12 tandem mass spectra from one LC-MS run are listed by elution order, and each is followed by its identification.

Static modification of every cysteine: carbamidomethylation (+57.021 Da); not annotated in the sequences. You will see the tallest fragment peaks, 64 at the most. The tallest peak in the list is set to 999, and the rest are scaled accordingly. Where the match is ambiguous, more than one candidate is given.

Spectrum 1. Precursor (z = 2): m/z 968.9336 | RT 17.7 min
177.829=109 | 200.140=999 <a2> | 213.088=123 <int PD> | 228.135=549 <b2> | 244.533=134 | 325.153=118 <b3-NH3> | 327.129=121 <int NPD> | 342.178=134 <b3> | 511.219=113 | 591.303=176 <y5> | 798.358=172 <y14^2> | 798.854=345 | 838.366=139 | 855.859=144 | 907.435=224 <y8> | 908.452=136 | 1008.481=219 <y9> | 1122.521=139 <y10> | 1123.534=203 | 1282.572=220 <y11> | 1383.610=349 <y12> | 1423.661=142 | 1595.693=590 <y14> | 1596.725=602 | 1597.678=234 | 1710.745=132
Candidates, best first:
1. NINPDTCNTSTQTDEVK - 99%
Calculated mass: 1935.8480 Da
Precursor mass error: +2.4 ppm

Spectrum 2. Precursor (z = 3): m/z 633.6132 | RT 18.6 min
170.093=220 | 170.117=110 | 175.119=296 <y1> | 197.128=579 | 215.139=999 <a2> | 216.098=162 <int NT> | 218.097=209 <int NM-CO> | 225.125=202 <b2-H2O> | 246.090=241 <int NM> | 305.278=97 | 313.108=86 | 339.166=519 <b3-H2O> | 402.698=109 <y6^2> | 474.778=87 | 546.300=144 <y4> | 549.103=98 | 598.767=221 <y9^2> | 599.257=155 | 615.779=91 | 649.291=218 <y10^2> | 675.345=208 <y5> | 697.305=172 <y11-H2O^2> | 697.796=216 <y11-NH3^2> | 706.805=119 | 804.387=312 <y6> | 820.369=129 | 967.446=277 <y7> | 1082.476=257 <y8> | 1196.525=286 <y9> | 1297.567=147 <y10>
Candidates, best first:
1. EINMNTNDYEENEKR - 99%
Calculated mass: 1897.8112 Da
Precursor mass error: +3.4 ppm

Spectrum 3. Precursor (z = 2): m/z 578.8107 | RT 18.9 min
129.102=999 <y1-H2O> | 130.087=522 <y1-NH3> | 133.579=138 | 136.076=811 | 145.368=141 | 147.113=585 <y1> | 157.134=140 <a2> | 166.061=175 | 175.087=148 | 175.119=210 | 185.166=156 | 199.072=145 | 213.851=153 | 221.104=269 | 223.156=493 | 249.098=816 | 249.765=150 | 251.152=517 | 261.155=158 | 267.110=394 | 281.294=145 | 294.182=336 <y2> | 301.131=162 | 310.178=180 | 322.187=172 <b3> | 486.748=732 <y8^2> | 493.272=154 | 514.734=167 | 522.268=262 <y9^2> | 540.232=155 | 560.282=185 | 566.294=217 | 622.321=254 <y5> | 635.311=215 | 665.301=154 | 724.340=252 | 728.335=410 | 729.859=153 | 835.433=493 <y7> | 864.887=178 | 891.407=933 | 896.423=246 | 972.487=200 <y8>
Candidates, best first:
1. IAHNVEQAFK - 99%
Calculated mass: 1155.6037 Da
Precursor mass error: +2.8 ppm

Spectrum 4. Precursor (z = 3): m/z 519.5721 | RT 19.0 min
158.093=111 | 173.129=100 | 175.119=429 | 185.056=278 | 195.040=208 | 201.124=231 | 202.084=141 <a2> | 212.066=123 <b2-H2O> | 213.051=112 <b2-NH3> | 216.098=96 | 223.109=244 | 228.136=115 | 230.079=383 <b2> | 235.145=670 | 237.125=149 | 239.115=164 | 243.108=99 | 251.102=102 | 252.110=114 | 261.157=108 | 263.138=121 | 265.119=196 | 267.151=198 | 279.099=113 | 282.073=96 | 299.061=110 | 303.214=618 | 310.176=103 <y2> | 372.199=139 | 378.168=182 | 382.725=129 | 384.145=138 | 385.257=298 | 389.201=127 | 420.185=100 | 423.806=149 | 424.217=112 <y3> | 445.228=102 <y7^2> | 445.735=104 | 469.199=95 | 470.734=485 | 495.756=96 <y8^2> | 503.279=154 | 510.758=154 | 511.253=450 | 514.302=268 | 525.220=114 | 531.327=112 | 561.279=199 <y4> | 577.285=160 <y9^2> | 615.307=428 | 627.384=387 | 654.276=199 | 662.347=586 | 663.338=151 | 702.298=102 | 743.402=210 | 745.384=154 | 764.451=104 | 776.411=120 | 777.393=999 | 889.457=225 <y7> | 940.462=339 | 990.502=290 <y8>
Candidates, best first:
1. DNSSYTNITHNYK - 90%
Calculated mass: 1555.6903 Da
Precursor mass error: +2.7 ppm
Likely interfering peptide: VYDMIDKR (2+, m/z 520.27): y1 = 175.119; b2 = 263.138; y2 = 303.214; b3 = 378.168; y4 = 531.327; y6 = 777.393; y7 = 940.462

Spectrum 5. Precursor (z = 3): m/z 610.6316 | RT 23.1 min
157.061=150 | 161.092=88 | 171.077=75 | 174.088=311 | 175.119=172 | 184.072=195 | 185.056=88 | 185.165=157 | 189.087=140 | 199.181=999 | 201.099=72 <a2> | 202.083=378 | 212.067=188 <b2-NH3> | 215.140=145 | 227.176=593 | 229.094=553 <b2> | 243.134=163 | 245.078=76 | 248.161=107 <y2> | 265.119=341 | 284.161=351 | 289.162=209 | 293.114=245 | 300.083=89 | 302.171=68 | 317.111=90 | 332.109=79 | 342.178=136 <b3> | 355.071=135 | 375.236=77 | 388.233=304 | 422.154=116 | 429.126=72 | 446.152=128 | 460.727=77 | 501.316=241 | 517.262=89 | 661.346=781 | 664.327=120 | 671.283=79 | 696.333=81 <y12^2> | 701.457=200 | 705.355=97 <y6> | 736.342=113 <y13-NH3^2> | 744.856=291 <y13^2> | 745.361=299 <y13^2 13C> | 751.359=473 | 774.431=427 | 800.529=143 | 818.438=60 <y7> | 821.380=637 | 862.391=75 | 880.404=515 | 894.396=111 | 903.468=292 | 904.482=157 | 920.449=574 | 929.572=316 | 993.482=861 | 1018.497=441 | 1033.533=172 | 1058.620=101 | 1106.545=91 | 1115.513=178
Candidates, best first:
1. NNIPSFSDHINTNQTK - 90%
Calculated mass: 1828.8704 Da
Precursor mass error: +1.4 ppm
Likely interfering peptide: LIIESSSDTVR (2+, m/z 610.33): y1 = 175.119; b2 = 227.176; y3 = 375.236; y6 = 664.327; y7 = 751.359; y8 = 880.404; y9 = 993.482

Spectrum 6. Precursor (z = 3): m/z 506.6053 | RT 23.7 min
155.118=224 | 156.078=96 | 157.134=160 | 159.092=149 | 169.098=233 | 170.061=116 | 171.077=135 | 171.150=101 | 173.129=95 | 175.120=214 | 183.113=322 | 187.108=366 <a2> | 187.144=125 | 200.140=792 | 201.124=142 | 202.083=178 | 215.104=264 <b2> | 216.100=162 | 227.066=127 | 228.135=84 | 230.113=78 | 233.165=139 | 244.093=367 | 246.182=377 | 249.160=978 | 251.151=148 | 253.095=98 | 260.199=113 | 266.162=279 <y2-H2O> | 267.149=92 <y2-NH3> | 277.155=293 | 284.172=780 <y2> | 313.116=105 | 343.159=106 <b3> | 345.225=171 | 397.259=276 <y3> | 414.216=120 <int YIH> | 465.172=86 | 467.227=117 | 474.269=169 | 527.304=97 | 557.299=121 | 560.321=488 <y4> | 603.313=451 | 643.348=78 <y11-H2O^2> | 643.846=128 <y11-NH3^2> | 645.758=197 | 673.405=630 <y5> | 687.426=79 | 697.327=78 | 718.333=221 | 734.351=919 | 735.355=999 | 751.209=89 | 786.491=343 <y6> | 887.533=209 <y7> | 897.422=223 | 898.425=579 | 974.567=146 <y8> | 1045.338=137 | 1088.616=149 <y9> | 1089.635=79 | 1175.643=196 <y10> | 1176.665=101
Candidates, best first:
1. VDQSNSTILYIHK - 99%
Calculated mass: 1516.7886 Da
Precursor mass error: +3.6 ppm

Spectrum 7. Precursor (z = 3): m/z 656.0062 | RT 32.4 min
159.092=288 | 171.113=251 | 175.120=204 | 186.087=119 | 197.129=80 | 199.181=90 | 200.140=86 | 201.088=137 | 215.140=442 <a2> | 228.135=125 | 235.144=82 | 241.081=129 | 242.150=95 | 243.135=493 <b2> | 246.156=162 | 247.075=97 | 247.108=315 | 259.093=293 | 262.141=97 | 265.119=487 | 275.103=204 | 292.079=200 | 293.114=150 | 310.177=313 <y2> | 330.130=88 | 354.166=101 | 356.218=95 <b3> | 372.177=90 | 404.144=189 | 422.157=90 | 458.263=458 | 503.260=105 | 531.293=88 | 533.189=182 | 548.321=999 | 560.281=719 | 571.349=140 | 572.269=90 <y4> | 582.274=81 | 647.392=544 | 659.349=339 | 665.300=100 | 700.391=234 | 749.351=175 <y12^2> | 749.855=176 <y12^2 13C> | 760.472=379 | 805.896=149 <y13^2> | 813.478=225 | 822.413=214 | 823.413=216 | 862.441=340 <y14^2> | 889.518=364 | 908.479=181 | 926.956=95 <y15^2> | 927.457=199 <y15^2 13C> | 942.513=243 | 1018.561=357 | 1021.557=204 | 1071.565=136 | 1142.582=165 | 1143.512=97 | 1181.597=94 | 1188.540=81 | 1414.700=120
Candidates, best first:
1. IELISERPNDNIFDYK - 90%
Calculated mass: 1964.9844 Da
Precursor mass error: +6.3 ppm
Likely interfering peptide: GLAEEIELPVDK (2+, m/z 656.85): b2 = 171.113; b3 = 242.150; y2 = 262.141; y4 = 458.263; y5 = 571.349; y6 = 700.391; y7 = 813.478; y8 = 942.513; y9 = 1071.565

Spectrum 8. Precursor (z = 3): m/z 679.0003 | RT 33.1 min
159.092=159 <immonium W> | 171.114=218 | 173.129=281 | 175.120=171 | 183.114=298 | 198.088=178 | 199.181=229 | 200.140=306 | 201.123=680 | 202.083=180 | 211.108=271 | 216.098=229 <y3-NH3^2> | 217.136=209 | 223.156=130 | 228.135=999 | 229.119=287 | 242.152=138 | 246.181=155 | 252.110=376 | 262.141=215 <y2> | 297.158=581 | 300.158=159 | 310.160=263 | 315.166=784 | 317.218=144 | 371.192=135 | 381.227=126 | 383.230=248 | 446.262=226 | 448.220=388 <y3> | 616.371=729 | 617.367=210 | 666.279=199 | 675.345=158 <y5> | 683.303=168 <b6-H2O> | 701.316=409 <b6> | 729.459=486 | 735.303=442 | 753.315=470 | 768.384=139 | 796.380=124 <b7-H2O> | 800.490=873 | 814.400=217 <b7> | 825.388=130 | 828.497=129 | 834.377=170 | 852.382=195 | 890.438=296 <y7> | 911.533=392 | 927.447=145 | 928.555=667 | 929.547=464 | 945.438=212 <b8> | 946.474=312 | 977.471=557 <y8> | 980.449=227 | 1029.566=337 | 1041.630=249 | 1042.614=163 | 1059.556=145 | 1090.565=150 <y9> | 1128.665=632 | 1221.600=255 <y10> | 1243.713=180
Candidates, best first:
1. EKDDNVLMLSSQNIWDK - 99%
Calculated mass: 2033.9728 Da
Precursor mass error: +3.1 ppm

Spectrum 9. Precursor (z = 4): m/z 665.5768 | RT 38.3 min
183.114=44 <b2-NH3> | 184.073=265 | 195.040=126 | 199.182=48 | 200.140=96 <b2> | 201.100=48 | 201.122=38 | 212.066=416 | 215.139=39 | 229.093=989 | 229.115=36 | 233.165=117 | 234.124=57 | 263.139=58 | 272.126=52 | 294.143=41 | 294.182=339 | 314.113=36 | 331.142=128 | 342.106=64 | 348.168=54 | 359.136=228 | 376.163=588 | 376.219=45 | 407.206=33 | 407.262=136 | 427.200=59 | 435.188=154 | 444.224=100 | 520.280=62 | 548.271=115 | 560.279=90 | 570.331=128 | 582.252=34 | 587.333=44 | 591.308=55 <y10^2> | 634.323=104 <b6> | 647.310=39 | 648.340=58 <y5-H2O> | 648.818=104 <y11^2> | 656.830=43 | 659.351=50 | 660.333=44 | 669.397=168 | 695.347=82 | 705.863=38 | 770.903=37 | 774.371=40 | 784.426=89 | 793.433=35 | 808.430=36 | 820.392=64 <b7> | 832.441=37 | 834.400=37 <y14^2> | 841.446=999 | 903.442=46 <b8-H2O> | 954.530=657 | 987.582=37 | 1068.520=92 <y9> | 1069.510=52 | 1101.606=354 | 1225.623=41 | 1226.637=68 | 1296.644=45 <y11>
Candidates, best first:
1. KAEASFWTAEEIDLSSDLKDFEK - 90%
Calculated mass: 2658.2701 Da
Precursor mass error: +3.0 ppm
Likely interfering peptide: NNFLGDVYIFK (2+, m/z 665.35): b2 = 229.093; y2 = 294.182; b3 = 376.163; y3 = 407.262; y4 = 570.331; y5 = 669.397; y6 = 784.426; y7 = 841.446; y8 = 954.530

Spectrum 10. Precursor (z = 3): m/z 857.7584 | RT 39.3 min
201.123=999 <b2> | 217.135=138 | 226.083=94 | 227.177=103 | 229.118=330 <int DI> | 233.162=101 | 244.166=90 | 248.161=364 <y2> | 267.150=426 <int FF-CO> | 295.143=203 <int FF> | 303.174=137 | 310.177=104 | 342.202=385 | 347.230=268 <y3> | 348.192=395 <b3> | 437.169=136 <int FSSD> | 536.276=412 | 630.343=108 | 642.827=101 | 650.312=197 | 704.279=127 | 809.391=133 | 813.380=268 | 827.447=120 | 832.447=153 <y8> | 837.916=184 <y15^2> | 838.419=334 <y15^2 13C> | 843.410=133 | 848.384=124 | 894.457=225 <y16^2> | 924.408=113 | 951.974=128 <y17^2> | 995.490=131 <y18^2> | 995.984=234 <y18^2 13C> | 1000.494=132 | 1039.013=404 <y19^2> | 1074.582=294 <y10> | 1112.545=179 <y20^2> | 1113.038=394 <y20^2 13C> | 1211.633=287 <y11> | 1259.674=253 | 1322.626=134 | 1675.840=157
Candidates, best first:
1. SLFFSSDIGFCVHELSNNGIVTK - 99%
Calculated mass: 2570.2475 Da
Precursor mass error: +2.3 ppm

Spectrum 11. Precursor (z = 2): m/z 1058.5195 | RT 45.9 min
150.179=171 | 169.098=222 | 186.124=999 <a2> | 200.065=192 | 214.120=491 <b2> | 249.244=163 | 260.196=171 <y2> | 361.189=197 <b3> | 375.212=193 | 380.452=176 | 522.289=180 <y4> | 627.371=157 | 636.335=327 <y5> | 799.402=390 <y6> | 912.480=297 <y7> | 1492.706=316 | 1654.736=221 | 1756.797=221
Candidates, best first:
1. NVFTYGNFFNIYNFDLK - 90%
Calculated mass: 2115.0102 Da
Precursor mass error: +6.7 ppm

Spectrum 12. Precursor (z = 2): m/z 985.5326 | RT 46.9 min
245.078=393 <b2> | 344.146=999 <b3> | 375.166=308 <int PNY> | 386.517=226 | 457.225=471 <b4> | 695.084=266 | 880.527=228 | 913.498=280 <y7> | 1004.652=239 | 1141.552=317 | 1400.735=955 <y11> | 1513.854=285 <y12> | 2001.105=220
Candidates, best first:
1. EDVILPNYITFYELIK - 90%
Calculated mass: 1969.0448 Da
Precursor mass error: +3.0 ppm

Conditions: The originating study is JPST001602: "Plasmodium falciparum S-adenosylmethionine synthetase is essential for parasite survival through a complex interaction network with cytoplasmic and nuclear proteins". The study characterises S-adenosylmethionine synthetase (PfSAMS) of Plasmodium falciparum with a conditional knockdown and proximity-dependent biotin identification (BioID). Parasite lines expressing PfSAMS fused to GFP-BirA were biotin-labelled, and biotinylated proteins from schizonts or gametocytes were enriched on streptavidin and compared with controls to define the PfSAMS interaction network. Sample conditions: organism: Plasmodium falciparum; strain: NF54; extract: streptavidin pull-down of biotinylated proteins; method: nanoLC-MS/MS Orbitrap Exploris 480 DDA positive mode. Protease for the digest: trypsin. The technique used to fragment the peptides was HCD.